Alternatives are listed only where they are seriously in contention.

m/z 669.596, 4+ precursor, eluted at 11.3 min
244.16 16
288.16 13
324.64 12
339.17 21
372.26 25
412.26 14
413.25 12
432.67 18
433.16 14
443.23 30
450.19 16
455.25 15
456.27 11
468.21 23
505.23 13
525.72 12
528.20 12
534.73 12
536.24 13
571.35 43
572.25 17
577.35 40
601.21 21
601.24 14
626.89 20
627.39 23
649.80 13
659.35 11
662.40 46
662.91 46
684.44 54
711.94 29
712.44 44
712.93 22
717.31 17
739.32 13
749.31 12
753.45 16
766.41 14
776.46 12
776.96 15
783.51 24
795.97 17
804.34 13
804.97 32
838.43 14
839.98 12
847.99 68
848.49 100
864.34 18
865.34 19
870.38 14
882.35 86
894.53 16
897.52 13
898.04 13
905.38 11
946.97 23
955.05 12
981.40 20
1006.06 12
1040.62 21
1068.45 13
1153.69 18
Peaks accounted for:
244.16 y2
372.26 y3
571.35 y5
684.44 y6
783.51 y7
1040.62 y9
1153.69 y10
577.35 y10 2+
626.89 y11 2+
662.40 y12 2+
711.94 y13 2+
847.99 y16 2+
897.52 y17 2+
955.05 y18 2+
450.19 b4
882.35 b8
981.40 b9
1068.45 b10
894.53 y8-NH3
795.97 y15-NH3 2+
749.31 b7-H2O
864.34 b8-H2O
865.34 b8-NH3
412.26 internal QVIA
627.39 y11 2+ isotope
662.91 y12 2+ isotope
848.49 y16 2+ isotope
Peptide: YTGQTDTDVSGQVAVLEQVIAQKPK, confident, 99%
Elemental formula: C116H191N31O41; Monoisotopic mass: 2674.3814 Da; Explained intensity: 58%; Bond coverage: 15 of 24; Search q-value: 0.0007; Source protein: Periplasmic binding protein/LacI transcriptional regulator (Cthe_0393, A3DCF2); Observed mass: 2674.355 Da; Residues the ladder does not order: Y1-Q4, T5-T7, G11-Q12, E17-Q18, A21-Q22, P24-K25

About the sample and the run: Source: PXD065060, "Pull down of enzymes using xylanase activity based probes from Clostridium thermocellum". Species sampled: Acetivibrio thermocellus DSM 2360. The sample: strain: DSM 2360; material: secretome; medium: MTC medium with cellobiose. Proteolysis: trypsin. The instrument in this experiment was timsTOF HT.